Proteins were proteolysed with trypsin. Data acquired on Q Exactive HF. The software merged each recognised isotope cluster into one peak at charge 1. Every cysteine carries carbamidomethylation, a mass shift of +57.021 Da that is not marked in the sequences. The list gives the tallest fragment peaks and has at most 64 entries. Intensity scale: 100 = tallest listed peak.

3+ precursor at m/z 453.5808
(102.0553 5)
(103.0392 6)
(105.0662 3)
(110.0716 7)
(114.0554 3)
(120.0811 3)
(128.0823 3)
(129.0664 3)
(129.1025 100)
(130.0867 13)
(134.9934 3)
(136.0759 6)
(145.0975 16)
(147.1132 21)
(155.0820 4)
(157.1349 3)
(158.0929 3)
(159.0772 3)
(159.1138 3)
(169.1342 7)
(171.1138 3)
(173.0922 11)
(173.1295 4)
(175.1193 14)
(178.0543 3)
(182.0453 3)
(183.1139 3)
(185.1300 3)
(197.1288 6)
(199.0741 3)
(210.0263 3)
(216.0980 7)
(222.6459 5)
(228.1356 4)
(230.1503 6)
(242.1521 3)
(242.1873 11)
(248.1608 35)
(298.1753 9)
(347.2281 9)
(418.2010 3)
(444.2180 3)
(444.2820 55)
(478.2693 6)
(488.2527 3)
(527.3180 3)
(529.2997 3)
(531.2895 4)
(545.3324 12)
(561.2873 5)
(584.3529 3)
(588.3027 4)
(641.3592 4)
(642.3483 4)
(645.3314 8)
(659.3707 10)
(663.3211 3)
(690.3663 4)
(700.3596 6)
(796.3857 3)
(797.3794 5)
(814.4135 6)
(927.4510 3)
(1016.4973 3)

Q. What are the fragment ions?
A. y1-H2O+ (129.1025); y4+ (444.2820); y2+ (248.1608); y1+ (147.1132); int TA-CO (145.0975); y1-NH3+ (130.0867); y5+ (545.3324); b2+ (242.1873); int TA (173.0922); y6+ (659.3707); y3+ (347.2281); int TPV (298.1753); int PV-CO (169.1342); int NT (216.0980); y2-H2O+ (230.1503); b8+ (814.4135); int PV (197.1288); b7+ (700.3596); y4++ (222.6459); b8-NH3+ (797.3794); y6-NH3+ (642.3483); y6-H2O+ (641.3592); int TA-H2O (155.0820); b5+ (529.2997); y10+ (1016.4973); y5-H2O+ (527.3180); b8-H2O+ (796.3857); y9-H2O+ (927.4510)

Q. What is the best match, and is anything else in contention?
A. LKTADGNNTPVTK
Match probability: 0.99
Not ruled out: none in contention

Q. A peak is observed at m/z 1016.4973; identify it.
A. That's y10+ at m/z 1016.4973, in other words the last 10 residues (ADGNNTPVTK), charge 1+.

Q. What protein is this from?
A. tRNA (guanine(37)-N(1))-methyltransferase (TRM5, P38793, Saccharomyces cerevisiae), residues 99 to 111.

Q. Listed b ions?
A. b2, b5, b7 and b8.

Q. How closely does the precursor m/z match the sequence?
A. That is an error of +0.3 ppm, since the calculated m/z is 453.5807.